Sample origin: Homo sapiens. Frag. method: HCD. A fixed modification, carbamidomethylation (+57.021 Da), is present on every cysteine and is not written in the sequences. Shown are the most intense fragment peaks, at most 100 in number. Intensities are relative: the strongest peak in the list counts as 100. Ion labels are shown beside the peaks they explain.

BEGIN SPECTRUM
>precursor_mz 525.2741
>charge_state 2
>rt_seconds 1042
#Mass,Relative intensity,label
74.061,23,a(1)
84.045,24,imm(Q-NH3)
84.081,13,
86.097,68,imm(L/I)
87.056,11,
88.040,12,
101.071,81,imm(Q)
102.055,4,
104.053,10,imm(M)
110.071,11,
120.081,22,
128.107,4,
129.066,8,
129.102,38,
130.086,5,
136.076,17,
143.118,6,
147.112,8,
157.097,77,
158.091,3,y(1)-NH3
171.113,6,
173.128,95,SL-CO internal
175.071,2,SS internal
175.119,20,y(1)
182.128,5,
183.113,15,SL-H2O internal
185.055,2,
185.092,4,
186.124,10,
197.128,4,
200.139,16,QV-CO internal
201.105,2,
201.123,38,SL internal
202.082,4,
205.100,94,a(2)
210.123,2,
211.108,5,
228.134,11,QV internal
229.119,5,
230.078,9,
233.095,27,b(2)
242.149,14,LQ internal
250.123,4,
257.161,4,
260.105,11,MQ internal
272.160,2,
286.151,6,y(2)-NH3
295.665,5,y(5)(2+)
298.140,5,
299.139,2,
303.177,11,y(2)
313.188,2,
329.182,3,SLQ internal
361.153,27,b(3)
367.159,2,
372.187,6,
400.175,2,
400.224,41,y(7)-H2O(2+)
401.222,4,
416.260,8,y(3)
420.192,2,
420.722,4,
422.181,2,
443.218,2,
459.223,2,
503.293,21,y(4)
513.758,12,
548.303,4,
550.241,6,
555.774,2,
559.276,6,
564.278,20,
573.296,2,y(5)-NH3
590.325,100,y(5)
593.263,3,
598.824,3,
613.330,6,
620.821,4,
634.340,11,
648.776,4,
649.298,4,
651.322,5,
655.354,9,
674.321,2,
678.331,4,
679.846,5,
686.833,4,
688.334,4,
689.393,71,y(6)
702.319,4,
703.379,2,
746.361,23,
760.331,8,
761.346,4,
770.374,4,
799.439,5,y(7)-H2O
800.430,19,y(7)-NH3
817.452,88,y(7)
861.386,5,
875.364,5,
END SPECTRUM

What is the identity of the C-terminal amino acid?
Arginine, R.

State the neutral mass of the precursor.
In daltons, 1048.534, from (m/z − 1.00728) × 2.

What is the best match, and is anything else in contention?
TMQVSSLQR (confidence 99%)

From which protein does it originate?
Protein DEK (DEK, P35659), residues 67 to 75.

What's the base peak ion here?
The ion at m/z 590.325 is y(5), corresponding to the last 5 residues (SSLQR), charge 1+.